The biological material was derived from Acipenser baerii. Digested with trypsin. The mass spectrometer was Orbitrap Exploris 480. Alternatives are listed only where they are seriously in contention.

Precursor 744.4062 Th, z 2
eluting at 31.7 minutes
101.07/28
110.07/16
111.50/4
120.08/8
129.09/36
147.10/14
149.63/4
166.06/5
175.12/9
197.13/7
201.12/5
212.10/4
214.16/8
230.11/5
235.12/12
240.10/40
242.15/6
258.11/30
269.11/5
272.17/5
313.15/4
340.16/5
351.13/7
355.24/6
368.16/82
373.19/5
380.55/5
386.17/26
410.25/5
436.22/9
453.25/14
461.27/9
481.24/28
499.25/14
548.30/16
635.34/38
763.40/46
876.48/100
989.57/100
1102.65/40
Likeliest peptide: EQQIIIQSSGGLSK
Conf.: confident
Modifications: none
Calculated monoisotopic mass: 1486.7991 Da
Intensity explained: 72%
Order not shown by the fragments: E1-Q3, G10-K14
Fragment annotation: 876.48 [y(9)], 989.57 [y(10)], 368.16 [b(3)-H2O], 763.40 [y(8)], 1102.65 [y(11)], 240.10 [b(2)-H2O], 635.34 [y(7)], 101.07 [immonium Q], 481.24 [b(4)-H2O], 386.17 [b(3)], 548.30 [y(6)], 499.25 [b(4)], 461.27 [y(5)], 230.11 [a(2)], 201.12 [int LS], 373.19 [y(8)-H2O(2+)]